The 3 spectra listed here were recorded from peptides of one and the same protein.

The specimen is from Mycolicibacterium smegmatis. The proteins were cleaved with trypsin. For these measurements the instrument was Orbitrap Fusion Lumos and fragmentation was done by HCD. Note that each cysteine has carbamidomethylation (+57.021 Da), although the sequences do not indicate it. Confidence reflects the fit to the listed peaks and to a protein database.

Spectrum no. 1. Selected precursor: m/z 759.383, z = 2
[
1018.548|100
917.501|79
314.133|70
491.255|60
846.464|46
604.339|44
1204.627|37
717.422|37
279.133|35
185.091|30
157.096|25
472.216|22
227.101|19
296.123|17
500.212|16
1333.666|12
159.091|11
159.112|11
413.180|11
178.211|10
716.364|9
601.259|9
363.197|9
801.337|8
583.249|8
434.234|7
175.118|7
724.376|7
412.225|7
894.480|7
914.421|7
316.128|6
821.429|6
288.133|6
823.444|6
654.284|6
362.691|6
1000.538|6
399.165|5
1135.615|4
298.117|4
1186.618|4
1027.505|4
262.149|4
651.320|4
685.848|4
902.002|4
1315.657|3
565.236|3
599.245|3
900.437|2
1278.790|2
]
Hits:
1. SPEWTAELLGATSR (0.99)
What each peak is: 157.10 -> a2 | 159.09 -> immonium W | 175.12 -> y1 | 185.09 -> b2 | 227.10 -> int(PE) | 262.15 -> y2 | 288.13 -> int(WT) | 296.12 -> b3-H2O | 298.12 -> int(EW-H2O) | 314.13 -> b3 | 316.13 -> int(EW) | 363.20 -> y3 | 413.18 -> int(PEW) | 434.23 -> y4 | 472.22 -> a4 | 491.26 -> y5 | 500.21 -> b4 | 583.25 -> b5-H2O | 601.26 -> b5 | 604.34 -> y6 | 654.28 -> b6-H2O | 717.42 -> y7 | 801.34 -> b7 | 846.46 -> y8 | 914.42 -> b8 | 917.50 -> y9 | 1000.54 -> y10-H2O | 1018.55 -> y10 | 1027.51 -> b9 | 1186.62 -> y11-H2O | 1204.63 -> y11 | 1315.66 -> y12-H2O | 1333.67 -> y12

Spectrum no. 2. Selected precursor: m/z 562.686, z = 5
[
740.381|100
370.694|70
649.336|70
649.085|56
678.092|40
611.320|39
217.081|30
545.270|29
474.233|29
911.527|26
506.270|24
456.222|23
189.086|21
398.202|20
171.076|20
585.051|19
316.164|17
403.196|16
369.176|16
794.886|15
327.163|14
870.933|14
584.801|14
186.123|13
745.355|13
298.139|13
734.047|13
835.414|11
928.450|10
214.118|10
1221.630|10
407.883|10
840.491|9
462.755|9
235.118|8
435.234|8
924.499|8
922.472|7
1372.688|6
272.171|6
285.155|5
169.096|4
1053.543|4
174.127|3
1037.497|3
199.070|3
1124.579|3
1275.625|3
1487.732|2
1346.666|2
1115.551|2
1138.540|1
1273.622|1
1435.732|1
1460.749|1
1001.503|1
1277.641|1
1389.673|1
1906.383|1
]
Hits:
1. TDTGVHATGQVAHVDVPAEALPHAYPR (0.99)
What each peak is: 169.10 -> int(PA) | 189.09 -> a2 | 199.07 -> b2-H2O | 217.08 -> b2 | 235.12 -> int(PH) | 272.17 -> y2 | 285.16 -> int(GQV) | 298.14 -> int(PAE) | 369.18 -> int(PAEA) | 370.69 -> y6^2+ | 407.88 -> y11^3+ | 435.23 -> y3 | 462.76 -> y8^2+ | 506.27 -> y4 | 611.32 -> y11^2+ | 740.38 -> y6 | 745.36 -> b15^2+ | 794.89 -> b16^2+ | 924.50 -> y8 | 1053.54 -> y9 | 1124.58 -> y10 | 1138.54 -> b12 | 1221.63 -> y11 | 1435.73 -> y13

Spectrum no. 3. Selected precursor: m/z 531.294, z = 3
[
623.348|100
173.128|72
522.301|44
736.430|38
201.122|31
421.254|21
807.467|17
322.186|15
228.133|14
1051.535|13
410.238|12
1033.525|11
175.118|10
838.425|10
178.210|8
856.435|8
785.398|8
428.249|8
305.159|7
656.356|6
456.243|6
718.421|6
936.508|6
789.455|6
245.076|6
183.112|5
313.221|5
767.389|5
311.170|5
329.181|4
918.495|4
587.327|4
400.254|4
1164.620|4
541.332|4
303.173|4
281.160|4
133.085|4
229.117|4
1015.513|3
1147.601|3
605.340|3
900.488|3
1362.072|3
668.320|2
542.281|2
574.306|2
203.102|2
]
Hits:
1. TVAGVIDEALTTVFR (0.99)
What each peak is: 173.13 -> a2 | 175.12 -> y1 | 183.11 -> b2-H2O | 201.12 -> b2 | 203.10 -> int(TT) | 228.13 -> int(VAG) | 229.12 -> int(ID) | 245.08 -> int(DE) | 303.17 -> y5-H2O^2+ | 305.16 -> y2-NH3 | 311.17 -> b4-H2O | 322.19 -> y2 | 329.18 -> b4 | 400.25 -> a5 | 410.24 -> b5-H2O | 421.25 -> y3 | 428.25 -> b5 | 522.30 -> y4 | 541.33 -> b6 | 605.34 -> y5-H2O | 623.35 -> y5 | 656.36 -> b7 | 718.42 -> y6-H2O | 736.43 -> y6 | 767.39 -> b8-H2O | 785.40 -> b8 | 789.46 -> y7-H2O | 807.47 -> y7 | 838.43 -> b9-H2O | 856.44 -> b9 | 918.50 -> y8-H2O | 936.51 -> y8 | 1033.53 -> y9-H2O | 1051.54 -> y9 | 1147.60 -> y10-NH3 | 1164.62 -> y10

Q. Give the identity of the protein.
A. tRNA pseudouridine synthase A (truA, I7FGI9).

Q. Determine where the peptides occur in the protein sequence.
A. TVAGVIDEALTTVFR (46-60), TDTGVHATGQVAHVDVPAEALPHAYPR (71-97), SPEWTAELLGATSR (246-259).

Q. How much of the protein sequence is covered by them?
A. 56 of the 302 residues, or 19%.